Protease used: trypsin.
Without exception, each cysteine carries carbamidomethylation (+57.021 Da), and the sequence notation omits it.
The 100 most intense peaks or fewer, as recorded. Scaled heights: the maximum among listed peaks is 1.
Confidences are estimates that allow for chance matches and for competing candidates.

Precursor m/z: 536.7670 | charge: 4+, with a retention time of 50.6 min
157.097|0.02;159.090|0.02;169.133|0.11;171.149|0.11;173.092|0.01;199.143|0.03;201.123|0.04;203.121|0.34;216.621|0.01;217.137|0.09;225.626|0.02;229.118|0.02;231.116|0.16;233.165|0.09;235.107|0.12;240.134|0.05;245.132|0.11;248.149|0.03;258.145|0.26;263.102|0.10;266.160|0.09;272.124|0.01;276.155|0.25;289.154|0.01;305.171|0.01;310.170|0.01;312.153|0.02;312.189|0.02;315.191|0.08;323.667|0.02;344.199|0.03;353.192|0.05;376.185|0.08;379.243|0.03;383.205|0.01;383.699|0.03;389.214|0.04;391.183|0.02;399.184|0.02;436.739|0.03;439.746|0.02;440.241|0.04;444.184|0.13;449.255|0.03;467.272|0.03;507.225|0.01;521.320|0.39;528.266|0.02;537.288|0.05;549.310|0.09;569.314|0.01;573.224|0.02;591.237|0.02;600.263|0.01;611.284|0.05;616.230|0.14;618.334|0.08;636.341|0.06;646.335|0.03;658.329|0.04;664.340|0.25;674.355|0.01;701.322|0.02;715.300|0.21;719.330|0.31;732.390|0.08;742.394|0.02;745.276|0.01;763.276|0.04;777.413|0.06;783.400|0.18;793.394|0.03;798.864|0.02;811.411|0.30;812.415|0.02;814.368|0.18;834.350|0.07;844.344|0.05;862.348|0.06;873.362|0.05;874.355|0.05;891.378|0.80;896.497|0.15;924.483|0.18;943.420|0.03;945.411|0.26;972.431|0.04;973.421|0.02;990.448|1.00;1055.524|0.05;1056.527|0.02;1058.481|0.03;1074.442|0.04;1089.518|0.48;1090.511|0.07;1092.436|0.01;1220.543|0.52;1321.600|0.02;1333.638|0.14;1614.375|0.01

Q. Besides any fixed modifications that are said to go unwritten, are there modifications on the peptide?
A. No modifications to list.

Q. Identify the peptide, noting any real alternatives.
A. HKSPVDFLMVVGDGRDDEK
Confidence: 99%

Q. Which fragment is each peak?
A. 157.097 [internal VG], 171.149 [internal VV-28], 199.143 [internal VV], 203.121 [internal MV-28], 216.621 [b4-18^2], 217.137 [internal LM-28], 225.626 [b4^2], 231.116 [internal MV], 235.107 [internal DF-28], 245.132 [internal LM], 248.149 [b2-18], 258.145 [y2-18], 263.102 [internal DF], 266.160 [b2], 272.124 [internal VGD], 276.155 [y2], 312.153 [internal PVD], 323.667 [b6-18^2], 344.199 [internal LMV], 353.192 [b3], 376.185 [internal DFL], 391.183 [y3], 399.184 [internal SPVD], 444.184 [internal DGRD], 507.225 [internal DFLM], 521.320 [a5], 528.266 [b9^2], 549.310 [b5], 618.334 [b11-18^2], 636.341 [a6], 646.335 [b6-18], 658.329 [y12-18^2], 664.340 [b6], 701.322 [y6-18], 719.330 [y6], 793.394 [b7-18], 811.411 [b7], 812.415 [b7 13C], 834.350 [y7], 873.362 [y8-18], 891.378 [y8], 896.497 [a8], 924.483 [b8], 972.431 [y9-18], 973.421 [y9-17], 990.448 [y9], 1055.524 [b9], 1056.527 [b9 13C], 1089.518 [y10], 1220.543 [y11], 1333.638 [y12]

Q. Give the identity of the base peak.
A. The signal at m/z 990.448 corresponds to y9, namely the last 9 residues (VGDGRDDEK), charge 1+.